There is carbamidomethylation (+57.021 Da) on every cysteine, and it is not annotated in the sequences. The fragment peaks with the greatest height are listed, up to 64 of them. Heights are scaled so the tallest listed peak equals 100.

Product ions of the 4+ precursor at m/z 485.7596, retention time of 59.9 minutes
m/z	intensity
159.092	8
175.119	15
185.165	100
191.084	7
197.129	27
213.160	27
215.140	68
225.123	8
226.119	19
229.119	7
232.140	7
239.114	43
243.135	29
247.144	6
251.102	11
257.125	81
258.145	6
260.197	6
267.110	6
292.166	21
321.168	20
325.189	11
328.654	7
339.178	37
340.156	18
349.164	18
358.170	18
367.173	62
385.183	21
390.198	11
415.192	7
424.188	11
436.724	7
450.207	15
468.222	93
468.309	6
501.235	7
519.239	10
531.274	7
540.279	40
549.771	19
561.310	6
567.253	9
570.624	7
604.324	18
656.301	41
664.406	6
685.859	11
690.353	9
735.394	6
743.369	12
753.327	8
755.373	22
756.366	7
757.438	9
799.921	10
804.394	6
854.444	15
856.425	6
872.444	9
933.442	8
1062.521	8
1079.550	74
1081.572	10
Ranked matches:
- VLELDYKPQVVHENEK (near certain, 99%)
Modified residues: none
Theoretical neutral mass: 1939.0051 Da
Matched intensity: 35%
Bond coverage: 11 of 15
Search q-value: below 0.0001
Protein: Beta-ureidopropionase (100329149, D2Y5R5)
Location: 374-389
Protein's organism: Bombyx mori
Interpreted peaks:
y_3	390.198
y_4	519.239
y_5	656.301
y_5++	328.654
y_6	755.373
y_7	854.444
y_9	1079.550
y_9++	540.279
y_10++	604.324
y_11++	685.859
y_12++	743.369
y_13++	799.921
b_2	213.160
y_2-H2O	258.145
y_4-H2O	501.235
y_9-NH3	1062.521
y_9-H2O++	531.274
a_2	185.165
PQV internal	325.189

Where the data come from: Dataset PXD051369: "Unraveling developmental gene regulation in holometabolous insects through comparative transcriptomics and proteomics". The sample under study is from Bombyx mori. Recorded for this sample: material: whole animal; time: pupa, day 3 post-pupation; stage: pupa. The peptides result from digestion with trypsin. Instrument used: Orbitrap Exploris 480. Fragmentation used: HCD.